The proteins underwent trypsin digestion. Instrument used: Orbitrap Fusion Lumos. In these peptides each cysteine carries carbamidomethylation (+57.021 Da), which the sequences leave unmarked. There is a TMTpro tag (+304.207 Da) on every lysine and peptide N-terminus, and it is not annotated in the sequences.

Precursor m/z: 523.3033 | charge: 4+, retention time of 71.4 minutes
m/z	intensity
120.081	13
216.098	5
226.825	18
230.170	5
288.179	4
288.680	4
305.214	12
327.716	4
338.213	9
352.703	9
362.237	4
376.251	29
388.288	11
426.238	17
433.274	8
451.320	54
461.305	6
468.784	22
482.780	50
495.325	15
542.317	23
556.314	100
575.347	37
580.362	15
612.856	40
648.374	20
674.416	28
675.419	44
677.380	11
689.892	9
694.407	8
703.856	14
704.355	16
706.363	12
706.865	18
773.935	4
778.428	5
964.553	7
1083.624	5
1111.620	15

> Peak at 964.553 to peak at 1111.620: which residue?
The gap equals 147.067 and corresponds to phenylalanine (F), which has a residue mass of 147.068.

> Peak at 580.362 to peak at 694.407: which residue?
The observed gap, 114.045, agrees with the residue mass of asparagine (N), 114.043.

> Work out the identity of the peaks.
556.314 (b(6)^2), 451.320 (y(1)), 482.780 (b(5)^2), 612.856 (b(7)^2), 648.374 (b(8)^2), 426.238 (b(4)^2), 1111.620 (b(6)), 580.362 (y(2)), 120.081 (imm. F), 305.214 (tag ion), 677.380 (y(3)-NH3), 352.703 (b(3)^2), 689.892 (b(9)-H2O^2), 694.407 (y(3)), 964.553 (b(5)), 778.428 (y(4)-NH3), 1083.624 (a(6)), 216.098 (TN internal)

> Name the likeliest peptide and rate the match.
RNEFIFIATNEK (prob. 0.99)

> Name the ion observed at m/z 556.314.
m/z 556.314, ion b(6)^2, the first 6 residues (RNEFIF), charge 2+.